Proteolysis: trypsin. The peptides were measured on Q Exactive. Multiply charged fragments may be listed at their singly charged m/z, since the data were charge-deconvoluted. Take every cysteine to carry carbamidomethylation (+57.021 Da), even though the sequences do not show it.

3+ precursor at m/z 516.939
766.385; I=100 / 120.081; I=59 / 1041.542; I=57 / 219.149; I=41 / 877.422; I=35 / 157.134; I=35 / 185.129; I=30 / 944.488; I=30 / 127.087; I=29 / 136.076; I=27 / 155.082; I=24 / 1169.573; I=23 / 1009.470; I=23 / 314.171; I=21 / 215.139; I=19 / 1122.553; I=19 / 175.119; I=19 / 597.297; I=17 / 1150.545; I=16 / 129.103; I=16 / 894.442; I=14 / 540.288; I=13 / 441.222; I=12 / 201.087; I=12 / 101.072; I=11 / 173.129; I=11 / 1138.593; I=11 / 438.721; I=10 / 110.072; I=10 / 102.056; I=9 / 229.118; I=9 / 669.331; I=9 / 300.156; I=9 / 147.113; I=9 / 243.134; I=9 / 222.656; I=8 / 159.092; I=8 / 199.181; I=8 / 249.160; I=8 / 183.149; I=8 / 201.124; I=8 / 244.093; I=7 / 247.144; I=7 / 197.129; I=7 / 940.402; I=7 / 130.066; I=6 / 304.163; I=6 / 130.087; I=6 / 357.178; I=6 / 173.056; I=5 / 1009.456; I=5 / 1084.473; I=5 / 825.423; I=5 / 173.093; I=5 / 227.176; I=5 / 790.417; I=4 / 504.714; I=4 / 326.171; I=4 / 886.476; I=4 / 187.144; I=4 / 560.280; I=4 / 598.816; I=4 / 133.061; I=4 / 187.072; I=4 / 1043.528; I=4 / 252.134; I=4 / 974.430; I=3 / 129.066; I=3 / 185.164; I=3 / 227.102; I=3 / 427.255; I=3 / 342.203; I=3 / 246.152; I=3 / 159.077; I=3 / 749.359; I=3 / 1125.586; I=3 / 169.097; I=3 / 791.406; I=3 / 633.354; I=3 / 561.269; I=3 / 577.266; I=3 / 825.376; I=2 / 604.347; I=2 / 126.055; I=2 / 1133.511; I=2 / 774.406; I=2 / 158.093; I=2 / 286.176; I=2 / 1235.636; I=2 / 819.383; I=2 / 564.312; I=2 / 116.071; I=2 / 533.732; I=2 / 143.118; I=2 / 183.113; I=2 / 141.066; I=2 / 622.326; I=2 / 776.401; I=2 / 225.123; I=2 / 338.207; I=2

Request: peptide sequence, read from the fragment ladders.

The 3+ precursor ion, m/z 516.939, has neutral mass 1547.795 Da.

The y-ion series, read from the C-terminus, with a start of 19.018 (water plus a proton):
y1 175.119: +156.101 = R
y2 304.163: +129.044 = E
y3 441.222: +137.059 = H
y4 540.288: +99.066 = V
y5 669.331: +129.043 = E
y6 766.385: +97.054 = P
y7 894.442: +128.057 = Q
y8 1009.470: +115.028 = D
y9 1122.553: +113.083 = L/I
y10 1235.636: +113.083 = L/I
What remains between the final y ion and the whole peptide (MH+)? 313.17 = an open gap

b ladder as read from the N-terminus, with a proton (1.007) as the base:
b2 185.129: +184.122 = maybe A + L/I; order not shown
b3 314.171: +129.042 = E
b4 427.255: +113.084 = L/I

That gives <184.122>ELLDQPEVHER; these steps do not settle the rest. L is written for L/I.

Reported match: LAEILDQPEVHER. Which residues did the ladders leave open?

- LA: calculated 184.121, observed 184.122
Its calculated mass is 1547.794 Da, and the precursor gives 1547.795.

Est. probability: 0.99
Ions assigned: y6 766.385 | y7-NH3 877.422 | a2 157.134 | b2 185.129 | y8 1009.470 | b3 314.171 | y9 1122.553 | y1 175.119 | y7 894.442 | y4 540.288 | y3 441.222 | imm Q 101.072 | y7-H2O 2+ 438.721 | imm H 110.072 | imm E 102.056 | y5 669.331 | y2 304.163 | internal LDQ 357.178 | internal PEV 326.171 | b4 427.255 | internal ILD 342.203 | y6-NH3 749.359 | y1-NH3 158.093 | a3 286.176 | y10 1235.636